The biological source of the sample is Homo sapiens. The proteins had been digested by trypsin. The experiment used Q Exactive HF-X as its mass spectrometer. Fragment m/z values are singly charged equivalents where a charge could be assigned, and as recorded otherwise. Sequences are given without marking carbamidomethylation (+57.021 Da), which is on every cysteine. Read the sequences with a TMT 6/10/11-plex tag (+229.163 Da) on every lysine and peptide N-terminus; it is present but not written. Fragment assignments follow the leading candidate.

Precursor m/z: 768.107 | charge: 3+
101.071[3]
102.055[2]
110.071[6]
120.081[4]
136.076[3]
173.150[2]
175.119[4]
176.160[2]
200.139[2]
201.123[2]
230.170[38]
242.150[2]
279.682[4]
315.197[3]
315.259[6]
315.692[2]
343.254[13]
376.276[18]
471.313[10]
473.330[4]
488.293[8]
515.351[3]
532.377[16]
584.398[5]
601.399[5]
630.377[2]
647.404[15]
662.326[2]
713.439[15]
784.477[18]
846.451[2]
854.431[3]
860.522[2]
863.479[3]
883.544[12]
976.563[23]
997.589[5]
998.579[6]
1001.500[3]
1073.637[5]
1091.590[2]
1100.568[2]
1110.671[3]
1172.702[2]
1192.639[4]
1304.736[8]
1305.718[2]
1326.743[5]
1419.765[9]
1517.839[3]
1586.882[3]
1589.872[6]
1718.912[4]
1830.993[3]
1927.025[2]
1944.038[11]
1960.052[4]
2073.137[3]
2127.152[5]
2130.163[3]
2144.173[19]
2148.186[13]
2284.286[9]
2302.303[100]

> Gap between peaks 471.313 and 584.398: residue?
The difference is 113.085, which corresponds to leucine or isoleucine (L/I), residue mass 113.084.

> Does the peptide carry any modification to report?
Yes. Mods: deamidation on N14.

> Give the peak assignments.
y1 = 376.276; y2 = 532.377; y3 = 647.404; y5 = 863.479; y6 = 976.563; y7 = 1091.590; y8 = 1192.639; y9 = 1305.718; y10 = 1419.765; y12 = 1589.872; y13 = 1718.912; y15 = 1960.052; b1 = 343.254; b2 = 471.313; b3 = 584.398; b4 = 713.439; b5 = 784.477; b6 = 883.544; b7 = 997.589; b8 = 1110.671; b10 = 1326.743; b15 = 1927.025; y2-NH3 = 515.351; y3-NH3 = 630.377; y3-NH3^2 = 315.692; y5-NH3 = 846.451; a1 = 315.259; prec = 2302.303; internal LS = 201.123; internal QL = 242.150; imm(Q) = 101.071; imm(E) = 102.055; tag ion = 230.170

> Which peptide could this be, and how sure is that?
LQLEAVNITDLSEN[Deamidated]RK, firm

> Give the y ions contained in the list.
y1, y2, y3, y5, y6, y7, y8, y9, y10, y12, y13 and y15.